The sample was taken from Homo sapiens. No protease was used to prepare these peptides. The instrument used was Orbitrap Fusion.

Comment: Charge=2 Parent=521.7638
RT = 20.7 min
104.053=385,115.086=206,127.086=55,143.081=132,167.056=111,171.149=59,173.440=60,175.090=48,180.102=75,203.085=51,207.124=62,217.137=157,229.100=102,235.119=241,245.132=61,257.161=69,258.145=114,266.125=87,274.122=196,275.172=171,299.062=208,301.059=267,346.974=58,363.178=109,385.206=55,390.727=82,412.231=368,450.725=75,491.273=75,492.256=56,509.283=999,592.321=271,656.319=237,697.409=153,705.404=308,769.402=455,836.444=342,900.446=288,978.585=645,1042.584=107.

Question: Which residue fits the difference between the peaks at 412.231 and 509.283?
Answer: A difference of 97.052 is observed; it matches proline (P), residue mass 97.053.

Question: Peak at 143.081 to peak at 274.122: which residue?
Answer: The match is methionine (M): gap 131.041, residue mass 131.040.

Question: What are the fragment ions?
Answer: {"y(2)": 275.17, "y(3)": 412.23, "y(4)": 509.28, "y(5)": 656.32, "y(6)": 769.40, "y(6)^2": 385.21, "y(7)": 900.45, "y(7)^2": 450.73, "b(2)": 143.08, "b(3)": 274.12, "y(2)-H2O": 257.16, "y(2)-NH3": 258.15, "y(4)-H2O": 491.27, "y(4)-NH3": 492.26, "y(5)-CH4SO": 592.32, "y(6)-CH4SO": 705.40, "y(7)-CH4SO": 836.44, "a(2)": 115.09, "internal AM-CO": 175.09, "internal AM": 203.09, "internal PH-CO": 207.12, "internal ML-CO": 217.14, "internal PH": 235.12, "internal ML": 245.13, "internal HQ": 266.13, "internal PHQ": 363.18, "M immonium": 104.05}

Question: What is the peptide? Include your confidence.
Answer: {"AAMLM(+15.99)PHQK": "confident"}

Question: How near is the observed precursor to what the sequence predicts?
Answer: The calculated m/z equals 521.7623; accordingly, the error equals +3.0 ppm.

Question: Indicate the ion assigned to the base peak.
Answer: Peak at m/z 509.283, assigned y(4): the last 4 residues (PHQK), charge 1+.